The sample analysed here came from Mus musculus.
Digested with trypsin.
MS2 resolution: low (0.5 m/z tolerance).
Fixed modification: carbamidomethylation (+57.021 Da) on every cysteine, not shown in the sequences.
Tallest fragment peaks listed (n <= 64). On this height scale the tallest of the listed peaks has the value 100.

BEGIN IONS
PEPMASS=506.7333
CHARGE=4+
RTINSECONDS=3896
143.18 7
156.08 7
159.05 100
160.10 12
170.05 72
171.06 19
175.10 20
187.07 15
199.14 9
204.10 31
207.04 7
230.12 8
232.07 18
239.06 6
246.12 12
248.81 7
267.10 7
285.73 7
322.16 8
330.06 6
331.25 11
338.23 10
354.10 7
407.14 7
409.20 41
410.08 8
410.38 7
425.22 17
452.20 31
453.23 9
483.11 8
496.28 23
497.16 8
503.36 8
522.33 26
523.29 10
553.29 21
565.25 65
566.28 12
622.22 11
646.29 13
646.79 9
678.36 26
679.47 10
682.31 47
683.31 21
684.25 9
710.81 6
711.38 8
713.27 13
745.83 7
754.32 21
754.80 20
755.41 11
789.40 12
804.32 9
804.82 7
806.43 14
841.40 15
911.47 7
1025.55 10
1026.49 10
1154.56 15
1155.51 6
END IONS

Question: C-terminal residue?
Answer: Arginine, symbol R.

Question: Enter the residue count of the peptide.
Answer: Number of residues: 16.

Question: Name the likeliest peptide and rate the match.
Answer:
1) WCAVSEHENTKCISFR	0.99

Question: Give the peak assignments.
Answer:
  159.05 imm W
  175.10 y1
  322.16 y2
  409.20 y3
  410.08 y3 iso1
  503.36 y12^3+
  522.33 y4
  523.29 y4 iso1
  646.29 y10^2+
  682.31 y5
  683.31 y5 iso1
  710.81 y11^2+
  754.32 y12^2+
  804.32 y13^2+
  911.47 y7
  1025.55 y8
  1154.56 y9
  1155.51 y9 iso1

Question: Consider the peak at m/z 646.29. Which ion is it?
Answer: The peak at m/z 646.29 is assigned to y10^2+, which represents the last 10 residues (HENTKCISFR), charge 2+.

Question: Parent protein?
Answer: Serotransferrin (Tf, Q921I1), residues 27 to 42; it is shared, with other genes numbering 1.